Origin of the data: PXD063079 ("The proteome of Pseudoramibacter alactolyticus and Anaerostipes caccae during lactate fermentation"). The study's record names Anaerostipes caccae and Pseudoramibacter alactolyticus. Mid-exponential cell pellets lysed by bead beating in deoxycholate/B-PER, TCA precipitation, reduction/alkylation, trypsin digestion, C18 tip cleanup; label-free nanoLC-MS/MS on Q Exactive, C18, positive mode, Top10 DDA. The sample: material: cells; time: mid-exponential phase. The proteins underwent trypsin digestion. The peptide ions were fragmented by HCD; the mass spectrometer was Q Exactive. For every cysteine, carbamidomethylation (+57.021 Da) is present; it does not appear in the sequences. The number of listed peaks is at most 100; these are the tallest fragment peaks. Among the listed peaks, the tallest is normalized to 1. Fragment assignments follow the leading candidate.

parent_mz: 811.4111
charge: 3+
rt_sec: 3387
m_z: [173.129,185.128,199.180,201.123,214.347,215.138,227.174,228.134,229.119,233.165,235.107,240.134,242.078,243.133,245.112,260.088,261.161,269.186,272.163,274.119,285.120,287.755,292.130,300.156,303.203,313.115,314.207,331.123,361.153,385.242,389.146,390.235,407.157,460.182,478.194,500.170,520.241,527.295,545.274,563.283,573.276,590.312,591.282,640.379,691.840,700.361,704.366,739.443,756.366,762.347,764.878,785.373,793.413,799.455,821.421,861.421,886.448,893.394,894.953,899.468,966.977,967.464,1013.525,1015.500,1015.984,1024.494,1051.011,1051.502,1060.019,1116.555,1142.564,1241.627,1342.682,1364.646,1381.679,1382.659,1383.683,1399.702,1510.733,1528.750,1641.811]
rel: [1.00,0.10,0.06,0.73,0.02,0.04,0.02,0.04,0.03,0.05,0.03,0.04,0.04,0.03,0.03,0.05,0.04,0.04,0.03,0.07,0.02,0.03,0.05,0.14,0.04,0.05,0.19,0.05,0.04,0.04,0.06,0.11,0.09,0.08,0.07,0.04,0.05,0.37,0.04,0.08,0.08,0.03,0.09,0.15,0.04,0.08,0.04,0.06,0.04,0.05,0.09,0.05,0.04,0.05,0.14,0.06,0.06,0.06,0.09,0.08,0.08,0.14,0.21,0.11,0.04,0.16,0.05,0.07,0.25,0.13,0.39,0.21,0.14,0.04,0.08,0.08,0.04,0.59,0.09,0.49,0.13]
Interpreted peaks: 303.203 [y3 +GVK]; 390.235 [y4 +S]; 527.295 [y5 +H]; 640.379 [y6 +I]; 739.443 [y7 +V]; 899.468 [y8 +C]; 1013.525 [y9 +N]; 1142.564 [y10 +E]; 1241.627 [y11 +V]; 1342.682 [y12 +T]; 1399.702 [y13 +G]; 700.361 [y13^2]; 1528.750 [y14 +E]; 764.878 [y14^2]; 1641.811 [y15 +I]; 821.421 [y15^2]; 894.953 [y16^2 +F]; 966.977 [y18^2 +GS]; 1024.494 [y19^2 +D]; 1060.019 [y20^2 +A]; 1116.555 [y21^2 +I]; 201.123 [b2 +SI]; 314.207 [b3 +I]; 385.242 [b4 +A]; 1381.679 [y13-H2O]; 1382.659 [y13-NH3]; 691.840 [y13-NH3^2]; 1510.733 [y14-H2O]; 756.366 [y14-NH3^2]; 886.448 [y16-NH3^2]; 1015.984 [y19-NH3^2]; 1051.011 [y20-H2O^2]; 1051.502 [y20-NH3^2]; 1015.500 [b10-H2O]; 173.129 [a2]; 185.128 [int IA]; 199.180 [int II-CO]; 215.138 [int IE-CO]; 227.174 [int II]; 229.119 [int VE]; 233.165 [int FI-CO]; 235.107 [int SF]; 242.078 [int DGS-H2O]; 243.133 [int IE]; 260.088 [int DGS]; 261.161 [int FI]; 274.119 [int GSF-H2O]; 292.130 [int GSF]; 300.156 [int IAD]; 331.123 [int ADGS]; 407.157 [int DGSF]
Sequence: SIIADGSFIEGTVENCVIHSGVK (near certain)
PTMs: only the fixed ones; Chemical formula: C105H170N28O36S; Monoisotopic mass: 2431.2053 Da; Error: +2.5 ppm; Matched intensity: 83%; Bond coverage: 18 of 22; Organism: Anaerostipes caccae; Observed mass: 2431.211 Da; Stretches of unproven order: S1-I2, G6-S7, G21-K23